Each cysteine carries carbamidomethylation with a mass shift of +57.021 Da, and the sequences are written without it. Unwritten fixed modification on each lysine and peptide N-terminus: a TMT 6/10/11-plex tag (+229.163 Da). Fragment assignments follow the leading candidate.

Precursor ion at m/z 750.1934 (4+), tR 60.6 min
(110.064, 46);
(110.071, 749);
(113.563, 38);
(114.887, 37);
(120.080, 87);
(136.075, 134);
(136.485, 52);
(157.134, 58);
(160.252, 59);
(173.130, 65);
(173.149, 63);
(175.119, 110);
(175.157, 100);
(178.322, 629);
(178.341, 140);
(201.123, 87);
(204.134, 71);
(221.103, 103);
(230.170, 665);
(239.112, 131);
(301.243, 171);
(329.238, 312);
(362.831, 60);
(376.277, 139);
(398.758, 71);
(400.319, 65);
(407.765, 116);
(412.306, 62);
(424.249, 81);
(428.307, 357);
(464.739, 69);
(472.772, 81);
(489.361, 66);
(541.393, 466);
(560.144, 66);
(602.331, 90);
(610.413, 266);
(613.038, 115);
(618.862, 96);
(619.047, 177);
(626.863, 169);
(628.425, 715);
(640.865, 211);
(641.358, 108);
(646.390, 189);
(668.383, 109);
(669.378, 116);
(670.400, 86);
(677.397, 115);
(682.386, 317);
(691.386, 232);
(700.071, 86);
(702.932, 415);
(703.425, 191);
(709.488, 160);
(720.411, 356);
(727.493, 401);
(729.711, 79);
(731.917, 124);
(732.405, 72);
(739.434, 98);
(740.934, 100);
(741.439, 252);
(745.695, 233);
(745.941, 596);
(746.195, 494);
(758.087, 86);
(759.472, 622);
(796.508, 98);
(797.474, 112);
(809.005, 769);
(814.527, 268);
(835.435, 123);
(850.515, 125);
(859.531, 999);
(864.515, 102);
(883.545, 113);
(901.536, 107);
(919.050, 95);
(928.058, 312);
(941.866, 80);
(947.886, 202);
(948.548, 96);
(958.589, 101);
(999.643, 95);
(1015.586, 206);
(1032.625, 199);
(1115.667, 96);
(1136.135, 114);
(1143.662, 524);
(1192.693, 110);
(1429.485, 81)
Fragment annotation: 110.071: immonium H, 173.130: int. LS-CO, 201.123: int. LS, 221.103: int. HT-H2O, 230.170: intact tag, 239.112: int. HT, 301.243: a1, 329.238: b1, 400.319: a2, 428.307: b2, 541.393: b3, 610.413: b4-H2O, 619.047: y12+++, 628.425: b4, 640.865: b11++, 646.390: y7++, 682.386: b12-H2O++, 691.386: b12++, 702.932: y8++, 709.488: b5-H2O, 720.411: y4, 727.493: b5, 731.917: b13-H2O++, 732.405: b13-NH3++, 740.934: b13++, 745.695: prec-H2O++++, 745.941: prec-NH3++++, 746.195: prec-NH3++++ isotope, 759.472: y9++, 796.508: b6-H2O, 797.474: b14++, 809.005: y10++, 814.527: b6, 835.435: y5, 850.515: y11-H2O++, 859.531: y11++, 883.545: b7-H2O, 919.050: y12-H2O++, 928.058: y12++, 958.589: b8, 1015.586: b9, 1115.667: a10, 1136.135: y17++, 1143.662: b10, 1192.693: y6
Call: VVLSVSSGGQHTVLLVKDKEQS 99%
PTMs: only the fixed ones; Elemental formula: C124[13C]12H232N31[15N]3O40; Calculated mass: 2996.7479 Da; Precursor error: -1.1 ppm; Intensity explained: 71%; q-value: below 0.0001; Protein match: Regulator of chromosome condensation (RCC1, P18754); Location: 400-421; Observed mass: 2996.744 Da

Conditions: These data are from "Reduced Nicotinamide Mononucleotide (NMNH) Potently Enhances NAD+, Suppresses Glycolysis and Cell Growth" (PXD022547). Sample species: Homo sapiens. Experimental condition: material: cultured cells. Protease used: trypsin. Acquisition: HCD on Orbitrap Fusion Lumos.